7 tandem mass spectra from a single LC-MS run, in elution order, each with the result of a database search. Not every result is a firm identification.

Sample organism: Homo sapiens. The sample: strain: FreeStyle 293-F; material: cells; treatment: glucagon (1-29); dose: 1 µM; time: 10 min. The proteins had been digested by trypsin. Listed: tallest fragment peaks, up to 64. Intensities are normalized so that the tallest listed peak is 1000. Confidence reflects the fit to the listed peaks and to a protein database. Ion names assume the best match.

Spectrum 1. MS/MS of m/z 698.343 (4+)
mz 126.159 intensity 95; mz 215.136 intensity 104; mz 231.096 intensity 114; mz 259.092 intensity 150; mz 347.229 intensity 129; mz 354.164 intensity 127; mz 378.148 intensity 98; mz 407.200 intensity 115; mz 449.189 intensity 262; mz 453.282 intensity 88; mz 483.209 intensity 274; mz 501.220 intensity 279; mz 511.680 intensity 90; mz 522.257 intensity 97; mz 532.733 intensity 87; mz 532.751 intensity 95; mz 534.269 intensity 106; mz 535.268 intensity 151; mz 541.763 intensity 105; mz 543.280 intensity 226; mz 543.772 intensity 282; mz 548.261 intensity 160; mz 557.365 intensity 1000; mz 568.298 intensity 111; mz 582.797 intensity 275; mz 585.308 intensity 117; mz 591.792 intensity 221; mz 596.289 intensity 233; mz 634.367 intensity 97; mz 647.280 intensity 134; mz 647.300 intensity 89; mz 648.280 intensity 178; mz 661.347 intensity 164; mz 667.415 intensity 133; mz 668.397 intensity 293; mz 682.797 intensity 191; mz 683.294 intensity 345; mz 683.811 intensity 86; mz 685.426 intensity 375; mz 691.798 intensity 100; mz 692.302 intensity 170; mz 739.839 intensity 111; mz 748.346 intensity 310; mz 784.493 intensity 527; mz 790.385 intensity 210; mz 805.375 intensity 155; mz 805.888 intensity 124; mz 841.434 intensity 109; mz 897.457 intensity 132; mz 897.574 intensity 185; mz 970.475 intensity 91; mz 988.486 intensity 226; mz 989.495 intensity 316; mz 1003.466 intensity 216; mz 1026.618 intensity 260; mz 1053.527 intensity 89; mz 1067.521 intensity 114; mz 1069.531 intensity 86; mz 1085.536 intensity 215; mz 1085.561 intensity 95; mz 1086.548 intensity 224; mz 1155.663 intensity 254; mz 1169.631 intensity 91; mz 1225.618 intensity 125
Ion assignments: {"y_3": 449.189, "y_4": 548.261, "y_5": 661.347, "y_6": 790.385, "y_8": 988.486, "y_9": 1085.536, "y_9++": 543.280, "y_10++": 591.792, "b_10++": 648.280, "b_11++": 691.798, "b_12++": 748.346, "y_8-H2O": 970.475, "y_9-H2O": 1067.521, "y_9-H2O++": 534.269, "y_10-H2O++": 582.797, "b_11-H2O++": 682.797, "b_11-NH3++": 683.294, "b_12-NH3++": 739.839, "internal PPPTE": 522.257, "y_9 isotope": 1086.548}
Proposed peptides:
1. (+57.02)-LYGDQC(+57.02)HHNLSLLPPPTELVC(+57.02)NR, very weak, 30%

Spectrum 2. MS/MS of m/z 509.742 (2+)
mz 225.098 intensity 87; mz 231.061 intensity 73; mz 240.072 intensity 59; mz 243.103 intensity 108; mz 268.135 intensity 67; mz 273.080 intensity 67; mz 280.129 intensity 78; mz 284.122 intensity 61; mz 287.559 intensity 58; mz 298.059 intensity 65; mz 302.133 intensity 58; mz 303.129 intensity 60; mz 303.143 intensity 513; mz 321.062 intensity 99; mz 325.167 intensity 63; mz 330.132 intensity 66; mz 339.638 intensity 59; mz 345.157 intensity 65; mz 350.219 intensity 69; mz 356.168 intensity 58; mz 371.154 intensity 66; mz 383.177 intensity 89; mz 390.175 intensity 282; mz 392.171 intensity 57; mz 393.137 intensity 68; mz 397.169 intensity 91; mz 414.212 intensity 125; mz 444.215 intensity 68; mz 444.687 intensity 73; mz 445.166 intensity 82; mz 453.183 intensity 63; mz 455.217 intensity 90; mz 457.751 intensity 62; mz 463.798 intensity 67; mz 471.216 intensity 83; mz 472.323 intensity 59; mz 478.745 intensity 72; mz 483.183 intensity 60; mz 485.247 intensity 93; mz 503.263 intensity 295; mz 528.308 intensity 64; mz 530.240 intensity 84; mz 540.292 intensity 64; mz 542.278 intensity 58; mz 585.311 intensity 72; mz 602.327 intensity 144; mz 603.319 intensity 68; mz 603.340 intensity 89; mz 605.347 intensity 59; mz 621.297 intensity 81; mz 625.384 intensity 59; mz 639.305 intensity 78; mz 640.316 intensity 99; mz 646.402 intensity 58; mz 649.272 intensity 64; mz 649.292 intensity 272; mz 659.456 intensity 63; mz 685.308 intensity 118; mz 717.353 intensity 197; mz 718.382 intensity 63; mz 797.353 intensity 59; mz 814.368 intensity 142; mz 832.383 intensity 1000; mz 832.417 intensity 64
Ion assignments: {"y_2": 303.143, "y_3": 390.175, "y_4": 503.263, "y_5": 602.327, "y_6": 717.353, "y_7": 832.383, "b_3": 302.133, "y_4-H2O": 485.247, "y_7-H2O": 814.368, "b_3-H2O": 284.122, "internal SH": 225.098, "internal DD": 231.061}
Proposed peptides:
1. SVDDVLSHF, very strong, 99%
Molecular formula: C45H67N11O16
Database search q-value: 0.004

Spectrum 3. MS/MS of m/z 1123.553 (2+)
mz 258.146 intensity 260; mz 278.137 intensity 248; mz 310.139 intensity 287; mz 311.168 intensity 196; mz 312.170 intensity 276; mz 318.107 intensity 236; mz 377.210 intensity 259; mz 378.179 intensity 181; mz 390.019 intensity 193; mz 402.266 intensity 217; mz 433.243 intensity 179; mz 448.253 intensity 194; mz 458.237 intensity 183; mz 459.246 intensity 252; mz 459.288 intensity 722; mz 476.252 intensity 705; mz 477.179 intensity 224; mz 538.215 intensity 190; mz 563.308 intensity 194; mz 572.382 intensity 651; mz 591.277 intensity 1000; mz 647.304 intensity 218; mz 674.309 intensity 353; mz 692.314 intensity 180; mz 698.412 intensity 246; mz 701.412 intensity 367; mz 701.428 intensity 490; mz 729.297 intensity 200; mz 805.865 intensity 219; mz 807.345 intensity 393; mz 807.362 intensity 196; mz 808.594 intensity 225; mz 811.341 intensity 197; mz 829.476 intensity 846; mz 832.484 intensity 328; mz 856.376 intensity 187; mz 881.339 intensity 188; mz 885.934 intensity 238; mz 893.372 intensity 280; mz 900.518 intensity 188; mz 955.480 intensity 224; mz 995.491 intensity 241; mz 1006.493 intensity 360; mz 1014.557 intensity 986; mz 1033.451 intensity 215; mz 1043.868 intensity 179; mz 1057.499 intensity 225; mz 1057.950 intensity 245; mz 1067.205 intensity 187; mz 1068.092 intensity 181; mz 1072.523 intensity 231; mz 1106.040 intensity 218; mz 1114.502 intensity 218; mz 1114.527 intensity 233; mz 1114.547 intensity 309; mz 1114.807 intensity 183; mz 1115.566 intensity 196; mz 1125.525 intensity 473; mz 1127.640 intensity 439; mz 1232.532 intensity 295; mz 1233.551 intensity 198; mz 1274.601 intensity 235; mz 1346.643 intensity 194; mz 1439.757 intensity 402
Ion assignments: {"y_4": 402.266, "y_5": 459.288, "y_6": 572.382, "y_7": 701.412, "y_8": 829.476, "y_9": 900.518, "y_10": 1014.557, "y_11": 1127.640, "y_15": 1439.757, "y_18++": 885.934, "b_5": 476.252, "b_6": 591.277, "b_7": 692.314, "b_8": 807.345, "b_13": 1232.532, "b_5-H2O": 458.237, "b_7-H2O": 674.309, "a_5": 448.253, "precursor-H2O++": 1114.547, "internal SAV": 258.146}
Proposed peptides:
1. AFSAVDTDGN(-17.03)GTINAQELGAALK, moderate, 70%

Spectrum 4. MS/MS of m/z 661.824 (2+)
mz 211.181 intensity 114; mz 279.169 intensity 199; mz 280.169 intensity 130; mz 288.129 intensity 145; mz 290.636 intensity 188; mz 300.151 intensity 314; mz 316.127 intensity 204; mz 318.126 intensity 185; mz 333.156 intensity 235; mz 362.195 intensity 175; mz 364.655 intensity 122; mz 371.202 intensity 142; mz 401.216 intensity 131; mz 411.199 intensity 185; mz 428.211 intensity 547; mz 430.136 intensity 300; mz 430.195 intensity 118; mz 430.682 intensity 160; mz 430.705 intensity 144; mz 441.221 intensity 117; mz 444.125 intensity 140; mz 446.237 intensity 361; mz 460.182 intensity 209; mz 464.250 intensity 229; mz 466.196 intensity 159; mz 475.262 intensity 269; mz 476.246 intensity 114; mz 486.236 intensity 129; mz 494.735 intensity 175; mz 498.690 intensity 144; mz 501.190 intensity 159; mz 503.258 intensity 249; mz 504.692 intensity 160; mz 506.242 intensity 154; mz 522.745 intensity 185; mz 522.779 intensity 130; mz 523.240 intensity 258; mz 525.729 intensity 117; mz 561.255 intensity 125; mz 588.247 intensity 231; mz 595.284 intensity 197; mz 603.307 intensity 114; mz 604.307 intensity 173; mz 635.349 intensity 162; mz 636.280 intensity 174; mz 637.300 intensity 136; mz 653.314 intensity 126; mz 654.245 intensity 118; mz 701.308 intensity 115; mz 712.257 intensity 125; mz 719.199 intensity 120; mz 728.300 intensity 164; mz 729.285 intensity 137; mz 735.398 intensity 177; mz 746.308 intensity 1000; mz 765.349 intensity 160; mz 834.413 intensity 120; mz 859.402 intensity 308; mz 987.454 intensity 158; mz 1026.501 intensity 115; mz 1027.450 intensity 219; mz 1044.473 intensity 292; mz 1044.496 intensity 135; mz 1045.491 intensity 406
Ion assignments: {"y_2": 279.169, "y_4": 464.250, "y_7": 735.398, "b_3": 300.151, "b_4": 428.211, "b_5": 588.247, "b_7": 746.308, "b_8": 859.402, "b_9": 987.454, "b_10": 1044.473, "y_4-H2O": 446.237, "b_7-H2O": 728.300, "b_7-NH3": 729.285, "b_10-NH3": 1027.450, "precursor-NH3++": 653.314, "internal QGF": 333.156}
Proposed peptides:
1. LADQC(+57.02)TGLQGFL, very strong, 99%
Molecular formula: C57H91N15O19S
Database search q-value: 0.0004

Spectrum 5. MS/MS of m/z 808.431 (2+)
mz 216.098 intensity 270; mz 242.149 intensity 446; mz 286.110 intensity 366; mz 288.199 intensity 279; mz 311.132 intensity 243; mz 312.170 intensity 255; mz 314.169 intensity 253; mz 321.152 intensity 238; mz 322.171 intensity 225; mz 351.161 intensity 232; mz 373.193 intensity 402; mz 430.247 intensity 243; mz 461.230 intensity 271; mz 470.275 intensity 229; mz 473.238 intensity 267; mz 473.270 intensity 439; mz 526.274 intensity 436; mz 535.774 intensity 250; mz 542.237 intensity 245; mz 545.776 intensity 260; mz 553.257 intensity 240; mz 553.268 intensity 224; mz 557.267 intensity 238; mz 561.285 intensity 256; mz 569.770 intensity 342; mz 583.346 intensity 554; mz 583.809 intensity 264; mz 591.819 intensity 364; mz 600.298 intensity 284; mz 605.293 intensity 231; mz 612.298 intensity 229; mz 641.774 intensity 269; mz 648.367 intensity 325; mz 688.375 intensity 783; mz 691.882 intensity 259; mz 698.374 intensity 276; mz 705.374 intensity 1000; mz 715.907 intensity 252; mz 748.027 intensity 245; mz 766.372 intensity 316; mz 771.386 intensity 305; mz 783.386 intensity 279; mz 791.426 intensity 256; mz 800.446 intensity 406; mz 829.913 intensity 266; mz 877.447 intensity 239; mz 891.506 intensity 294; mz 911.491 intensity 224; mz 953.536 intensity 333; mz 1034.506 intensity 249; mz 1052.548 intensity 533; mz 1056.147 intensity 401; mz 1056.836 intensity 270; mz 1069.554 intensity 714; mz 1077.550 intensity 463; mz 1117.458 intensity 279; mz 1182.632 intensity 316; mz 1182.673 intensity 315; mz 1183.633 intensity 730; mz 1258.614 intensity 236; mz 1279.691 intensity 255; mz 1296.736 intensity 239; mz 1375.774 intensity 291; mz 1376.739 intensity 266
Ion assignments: {"y_7": 705.374, "b_2": 242.149, "b_5": 583.346, "b_6": 698.374, "b_8": 911.491, "b_10": 1069.554, "b_11": 1182.632, "y_2-H2O": 216.098, "y_12-NH3": 1258.614}
Proposed peptides:
1. LQVELDNVTGLLSQS, strong, 85%
Molecular formula: C69H118N18O26
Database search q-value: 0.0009

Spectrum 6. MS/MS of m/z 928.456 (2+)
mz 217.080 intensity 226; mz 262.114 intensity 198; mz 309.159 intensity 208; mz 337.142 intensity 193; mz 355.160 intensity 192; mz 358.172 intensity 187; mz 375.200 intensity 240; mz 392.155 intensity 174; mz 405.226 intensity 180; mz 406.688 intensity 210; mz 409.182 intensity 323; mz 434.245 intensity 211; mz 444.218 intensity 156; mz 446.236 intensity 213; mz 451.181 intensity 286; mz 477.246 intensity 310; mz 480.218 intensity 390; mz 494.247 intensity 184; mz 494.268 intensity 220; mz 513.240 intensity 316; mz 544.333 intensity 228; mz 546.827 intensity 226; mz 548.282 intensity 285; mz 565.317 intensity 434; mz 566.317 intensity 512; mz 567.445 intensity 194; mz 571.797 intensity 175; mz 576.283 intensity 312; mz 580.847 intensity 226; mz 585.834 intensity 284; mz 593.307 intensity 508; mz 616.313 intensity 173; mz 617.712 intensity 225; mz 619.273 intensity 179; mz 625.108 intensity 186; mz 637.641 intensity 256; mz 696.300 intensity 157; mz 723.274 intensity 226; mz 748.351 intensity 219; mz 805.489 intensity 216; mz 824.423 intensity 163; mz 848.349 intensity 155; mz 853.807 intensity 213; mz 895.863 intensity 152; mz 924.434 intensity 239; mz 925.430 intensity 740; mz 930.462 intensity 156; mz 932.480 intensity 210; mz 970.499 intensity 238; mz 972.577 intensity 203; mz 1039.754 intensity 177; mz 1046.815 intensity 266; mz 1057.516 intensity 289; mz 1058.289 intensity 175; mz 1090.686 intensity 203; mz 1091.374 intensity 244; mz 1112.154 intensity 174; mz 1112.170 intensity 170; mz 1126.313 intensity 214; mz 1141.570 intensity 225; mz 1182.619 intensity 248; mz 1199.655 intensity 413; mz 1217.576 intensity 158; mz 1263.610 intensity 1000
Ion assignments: {"y_9": 924.434, "y_12": 1263.610, "b_2": 262.114, "b_3": 409.182, "b_5": 593.307, "b_8": 932.480, "b_11": 1199.655, "b_3-NH3": 392.155, "b_5-NH3": 576.283, "b_11-NH3": 1182.619, "internal NFL": 375.200, "internal NFLA": 446.236, "internal SEFS": 451.181}
Proposed peptides:
1. FNFLAPELPAVSEFSTS, very weak, 35%

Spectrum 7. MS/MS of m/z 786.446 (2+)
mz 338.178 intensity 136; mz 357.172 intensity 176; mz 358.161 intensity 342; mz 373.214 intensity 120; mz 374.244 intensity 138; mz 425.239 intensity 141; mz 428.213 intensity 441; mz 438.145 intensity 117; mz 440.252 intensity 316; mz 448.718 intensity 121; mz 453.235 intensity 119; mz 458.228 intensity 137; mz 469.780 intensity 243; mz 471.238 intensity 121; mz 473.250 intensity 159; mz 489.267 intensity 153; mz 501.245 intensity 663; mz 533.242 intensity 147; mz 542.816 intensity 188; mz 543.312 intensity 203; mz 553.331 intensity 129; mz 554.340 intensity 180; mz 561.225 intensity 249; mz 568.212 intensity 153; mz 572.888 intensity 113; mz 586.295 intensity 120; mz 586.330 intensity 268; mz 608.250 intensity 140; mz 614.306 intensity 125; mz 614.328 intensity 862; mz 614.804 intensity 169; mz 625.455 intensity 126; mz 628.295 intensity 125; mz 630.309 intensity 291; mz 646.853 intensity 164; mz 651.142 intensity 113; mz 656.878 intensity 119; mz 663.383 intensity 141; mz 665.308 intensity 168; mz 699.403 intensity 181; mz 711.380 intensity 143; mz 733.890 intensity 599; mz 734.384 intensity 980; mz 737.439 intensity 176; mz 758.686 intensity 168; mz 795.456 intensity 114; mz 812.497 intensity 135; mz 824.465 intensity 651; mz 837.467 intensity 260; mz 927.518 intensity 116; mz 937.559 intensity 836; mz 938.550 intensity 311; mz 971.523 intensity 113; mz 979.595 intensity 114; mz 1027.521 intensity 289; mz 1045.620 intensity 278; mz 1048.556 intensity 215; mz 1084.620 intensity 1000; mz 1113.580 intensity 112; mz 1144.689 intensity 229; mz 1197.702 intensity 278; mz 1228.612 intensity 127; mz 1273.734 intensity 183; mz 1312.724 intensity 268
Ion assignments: {"b_3": 338.178, "b_4": 501.245, "b_5": 614.328, "b_6": 711.380, "b_7": 824.465, "b_8": 937.559, "b_9": 1084.620, "b_9++": 542.816, "b_10": 1197.702, "b_11": 1312.724, "y_3-H2O": 357.172, "y_3-NH3": 358.161, "y_4-NH3": 471.238, "a_4": 473.250, "a_5": 586.330, "internal ILF": 374.244, "internal LFID": 489.267, "internal PILFID": 699.403}
Proposed peptides:
1. TVHYLPILFIDQL, very strong, 99%
Molecular formula: C77H118N16O19
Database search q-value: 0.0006